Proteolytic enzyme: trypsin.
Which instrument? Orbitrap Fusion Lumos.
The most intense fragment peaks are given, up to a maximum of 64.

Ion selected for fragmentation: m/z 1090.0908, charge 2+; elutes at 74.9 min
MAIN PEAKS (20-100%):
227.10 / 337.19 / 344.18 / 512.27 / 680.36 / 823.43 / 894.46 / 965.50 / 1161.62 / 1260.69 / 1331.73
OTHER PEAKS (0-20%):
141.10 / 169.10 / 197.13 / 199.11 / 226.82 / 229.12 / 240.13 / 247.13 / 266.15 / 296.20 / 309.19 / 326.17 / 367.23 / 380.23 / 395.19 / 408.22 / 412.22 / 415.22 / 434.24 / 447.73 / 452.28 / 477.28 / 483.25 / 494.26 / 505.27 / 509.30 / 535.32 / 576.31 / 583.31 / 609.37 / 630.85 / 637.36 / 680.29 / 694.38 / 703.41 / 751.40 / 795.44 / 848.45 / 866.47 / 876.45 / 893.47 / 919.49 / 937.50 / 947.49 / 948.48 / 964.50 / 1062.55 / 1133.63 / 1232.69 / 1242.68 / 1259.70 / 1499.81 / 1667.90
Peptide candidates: {"[TMTpro]-FGQGEAAPVVAPAPAPAPEV": "firm, 99%"}
Error: +1.1 ppm | Intensity explained: 91% | Termini: one end was not made by the enzyme | Order not fixed by the main ion series: E19-V20
Identified fragments:
* 344.18 = y3
* 965.50 = b7
* 512.27 = y5
* 894.46 = b6
* 337.19 = int. APAP
* 1331.73 = b11
* 1260.69 = b10
* 1161.62 = b9
* 680.36 = y7
* 227.10 = int. PE
* 823.43 = b5
* 169.10 = int. AP
* 848.45 = y9
* 637.36 = b3
* 266.15 = int. PAP
* 937.50 = a7
* 505.27 = int. PAPAPA
* 1133.63 = a9
* 395.19 = int. PAPE
* 919.49 = y10
* 415.22 = y4
* 452.28 = b1
* 1499.81 = b13
* 326.17 = y3-18
* 1062.55 = b8
* 199.11 = int. PE-28
* 229.12 = y2-18
* 694.38 = b4
* 141.10 = int. AP-28
* 296.20 = int. PVV
* 1232.69 = a10
* 866.47 = a6
* 240.13 = int. AAP
* 795.44 = a5
* 947.49 = b7-18
* 583.31 = y6
* 434.24 = int. PAPAP
* 509.30 = b2
* 367.23 = int. APVV
* 197.13 = int. PV
* 247.13 = y2
* 609.37 = a3
* 1242.68 = b10-18
* 948.48 = b7-17
* 751.40 = y8
* 535.32 = int. PVVAPA
* 1667.90 = b15
* 876.45 = b6-18
* 494.26 = y5-18